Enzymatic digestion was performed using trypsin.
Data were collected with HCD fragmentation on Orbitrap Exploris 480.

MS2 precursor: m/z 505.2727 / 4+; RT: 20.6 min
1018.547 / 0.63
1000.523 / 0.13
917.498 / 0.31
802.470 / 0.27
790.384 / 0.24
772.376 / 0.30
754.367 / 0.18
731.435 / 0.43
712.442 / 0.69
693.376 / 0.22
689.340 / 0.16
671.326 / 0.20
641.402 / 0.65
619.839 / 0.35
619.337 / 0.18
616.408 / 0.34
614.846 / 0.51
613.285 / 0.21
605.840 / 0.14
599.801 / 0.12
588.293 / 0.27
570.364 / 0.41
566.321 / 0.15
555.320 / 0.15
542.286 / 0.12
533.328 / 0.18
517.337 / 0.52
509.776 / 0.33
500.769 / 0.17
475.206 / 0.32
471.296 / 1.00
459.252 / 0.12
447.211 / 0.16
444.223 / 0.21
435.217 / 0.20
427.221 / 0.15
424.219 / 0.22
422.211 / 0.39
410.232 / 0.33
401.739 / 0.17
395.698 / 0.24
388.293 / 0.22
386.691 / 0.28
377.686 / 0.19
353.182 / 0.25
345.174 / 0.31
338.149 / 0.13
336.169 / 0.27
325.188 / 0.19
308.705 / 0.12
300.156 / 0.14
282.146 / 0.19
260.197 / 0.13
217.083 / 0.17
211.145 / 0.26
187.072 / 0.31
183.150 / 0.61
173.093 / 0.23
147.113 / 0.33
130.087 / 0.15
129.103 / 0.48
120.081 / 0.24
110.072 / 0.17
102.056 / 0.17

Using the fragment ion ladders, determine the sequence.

A precursor at m/z 505.2727 with charge 4+ means a neutral mass of 2017.062 Da.

We read the y series from the C-terminus, starting from water plus a proton (19.018):
y1 147.113: +128.095 = K
y2 260.197: +113.084 = L/I
y3 388.293: +128.096 = K
y4 517.337: +129.044 = E
y5 616.408: +99.071 = V
y6 731.435: +115.027 = D
y7 802.470: +71.035 = A
y8 917.498: +115.028 = D
y9 1018.547: +101.049 = T
Difference between MH+ and the last y ion: 999.52 = an unread stretch

The b ions, taken from the N-terminus, build up from a proton (1.007):
b? 338.149: +337.142 = an unread stretch
b? 475.206: +137.057 = H
b? 588.293: +113.087 = L/I
b? 689.340: +101.047 = T
b? 790.384: +101.044 = T
b? 1000.523: +210.139 = perhaps L/I + P (order unknown)

The steps fix <gap 337.142>HLTT<gap 210.139>TDADVEKLK, where a mass stands for residues that they leave open. Any L could be I.

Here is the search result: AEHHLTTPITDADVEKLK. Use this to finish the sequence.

337.142 = AEH (calculated 337.139)
210.139 = PI (calculated 210.137)
Calculated mass 2017.048 Da; observed 2017.062 Da.

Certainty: 0.99
Annotated peaks: 147.113 (y1); 260.197 (y2); 388.293 (y3); 517.337 (y4); 616.408 (y5); 308.705 (y5(2+)); 731.435 (y6); 802.470 (y7); 401.739 (y7(2+)); 917.498 (y8); 459.252 (y8(2+)); 1018.547 (y9); 509.776 (y9(2+)); 566.321 (y10(2+)); 614.846 (y11(2+)); 410.232 (y11(3+)); 338.149 (b3); 475.206 (b4); 588.293 (b5); 689.340 (b6); 345.174 (b6(2+)); 790.384 (b7); 395.698 (b7(2+)); 444.223 (b8(2+)); 1000.523 (b9); 500.769 (b9(2+)); 129.103 (y1-H2O); 130.087 (y1-NH3); 605.840 (y11-H2O(2+)); 671.326 (b6-H2O); 336.169 (b6-H2O(2+)); 772.376 (b7-H2O); 386.691 (b7-H2O(2+)); 435.217 (b8-H2O(2+)); 542.286 (b10-H2O(2+)); 599.801 (b11-H2O(2+)); 173.093 (a2); 447.211 (a4); 183.150 (PI-CO internal); 187.072 (DA internal); 211.145 (PI internal); 217.083 (TD internal); 282.146 (TTP-H2O internal); 300.156 (TTP internal); 427.221 (PITD internal); 613.285 (PITDAD internal); 102.056 (imm. E); 110.072 (imm. H)